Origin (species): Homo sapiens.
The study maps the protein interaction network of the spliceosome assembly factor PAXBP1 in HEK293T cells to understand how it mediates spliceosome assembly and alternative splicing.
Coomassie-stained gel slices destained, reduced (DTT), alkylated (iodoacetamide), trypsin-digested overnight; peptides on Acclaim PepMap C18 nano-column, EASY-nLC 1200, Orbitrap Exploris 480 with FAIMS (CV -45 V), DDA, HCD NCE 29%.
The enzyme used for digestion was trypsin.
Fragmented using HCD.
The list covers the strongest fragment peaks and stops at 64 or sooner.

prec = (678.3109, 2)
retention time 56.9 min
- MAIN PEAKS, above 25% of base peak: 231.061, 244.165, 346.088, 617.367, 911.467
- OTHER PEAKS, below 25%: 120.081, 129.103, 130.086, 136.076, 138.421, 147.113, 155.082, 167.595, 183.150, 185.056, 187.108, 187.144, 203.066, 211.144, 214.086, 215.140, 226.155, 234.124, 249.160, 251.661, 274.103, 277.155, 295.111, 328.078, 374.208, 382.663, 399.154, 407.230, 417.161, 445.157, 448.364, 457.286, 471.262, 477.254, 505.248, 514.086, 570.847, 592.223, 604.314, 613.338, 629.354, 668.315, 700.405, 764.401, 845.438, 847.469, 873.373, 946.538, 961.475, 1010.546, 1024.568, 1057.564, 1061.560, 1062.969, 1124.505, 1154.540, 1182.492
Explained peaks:
m/z 346.088: b3
m/z 244.165: y2
m/z 231.061: b2
m/z 617.367: y5
m/z 911.467: y7
m/z 203.066: a2
m/z 764.401: y6
m/z 120.081: F immonium
m/z 129.103: y1-H2O
m/z 407.230: y3
m/z 136.076: Y immonium
m/z 847.469: y7-CH4SO
m/z 147.113: y1
m/z 374.208: int(PLY)
m/z 211.144: int(PL)
m/z 226.155: y2-H2O
m/z 295.111: int(FM[+15.9949])
m/z 417.161: a4
m/z 505.248: int(FM[+15.9949]PL)
m/z 445.157: b4
m/z 592.223: b5
m/z 249.160: int(LY-CO)
m/z 700.405: y6-CH4SO
m/z 183.150: int(PL-CO)
m/z 946.538: y8-CH4SO
m/z 1010.546: y8
m/z 130.086: y1-NH3
m/z 328.078: b3-H2O
m/z 1061.560: y9-CH4SO
m/z 277.155: int(LY)
m/z 471.262: int(PLYP)
Proposed sequence: DDDVFM[+15.9949]PLYPK [99%]
Precursor mass error: -3.1 ppm | Matched intensity: 76% | Protein's organism: Homo sapiens | Observed mass: 1354.607 Da | Specificity: one end was not made by the enzyme